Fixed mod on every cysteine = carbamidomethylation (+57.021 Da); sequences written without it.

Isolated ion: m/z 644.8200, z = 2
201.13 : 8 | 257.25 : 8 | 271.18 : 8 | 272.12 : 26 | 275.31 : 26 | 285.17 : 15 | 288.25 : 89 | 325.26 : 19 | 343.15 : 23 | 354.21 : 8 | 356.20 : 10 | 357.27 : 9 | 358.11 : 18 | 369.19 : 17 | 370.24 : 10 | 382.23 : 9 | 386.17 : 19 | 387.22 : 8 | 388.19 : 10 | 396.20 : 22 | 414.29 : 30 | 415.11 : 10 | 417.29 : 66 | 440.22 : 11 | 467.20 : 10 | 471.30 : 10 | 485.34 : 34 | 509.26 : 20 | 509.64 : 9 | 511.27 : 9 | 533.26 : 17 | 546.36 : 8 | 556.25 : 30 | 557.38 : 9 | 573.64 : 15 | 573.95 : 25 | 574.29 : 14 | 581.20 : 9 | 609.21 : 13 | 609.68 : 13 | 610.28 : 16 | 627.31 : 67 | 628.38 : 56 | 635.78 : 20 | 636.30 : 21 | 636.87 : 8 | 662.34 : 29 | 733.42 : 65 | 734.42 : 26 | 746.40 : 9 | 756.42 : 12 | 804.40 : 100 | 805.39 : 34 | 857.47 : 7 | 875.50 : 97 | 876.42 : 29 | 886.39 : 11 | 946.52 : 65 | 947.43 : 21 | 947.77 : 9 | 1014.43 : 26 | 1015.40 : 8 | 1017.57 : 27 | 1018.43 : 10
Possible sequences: {"AAEAAAAAEEEKK": "99%"}
PTMs: none
Formula: C53H89N15O22
Precursor error: -4.0 ppm
Intensity explained: 64%
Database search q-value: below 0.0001
Protein: Uncharacterized protein (AB1Y20_011806, A0AB34IKG8)
Protein's organism: Prymnesium parvum
Stretches of unproven order: none
Ion assignments: y2-H2O at 257.25, b3 at 272.12, y2 at 275.31, b4-H2O at 325.26, b4 at 343.15, a5 at 386.17, b5-H2O at 396.20, b5 at 414.29, b5+i at 415.11, b6-H2O at 467.20, b6 at 485.34, y10(2+) at 509.26, y4 at 533.26, b7 at 556.25, b7+i at 557.38, y11(2+) at 573.95, b8 at 627.31, prec-H2O(2+) at 635.78, y5 at 662.34, y6 at 733.42, y6+i at 734.42, b9 at 756.42, y7 at 804.40, y7+i at 805.39, y8 at 875.50, y8+i at 876.42, y9 at 946.52, y9+i at 947.43, b11 at 1014.43, b11+i at 1015.40, y10 at 1017.57, y10+i at 1018.43

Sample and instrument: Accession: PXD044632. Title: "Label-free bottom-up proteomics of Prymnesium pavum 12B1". The sample is from Prymnesium parvum. Sample details: strain: 12B1; material: lyophilized cell pellet; extract: tryptic peptides (urea/SDS lysate). Enzymatic digestion was performed using trypsin. Note that the data were acquired on Orbitrap Fusion with CID fragmentation. Low-resolution MS/MS; allow 0.5 m/z on fragment masses.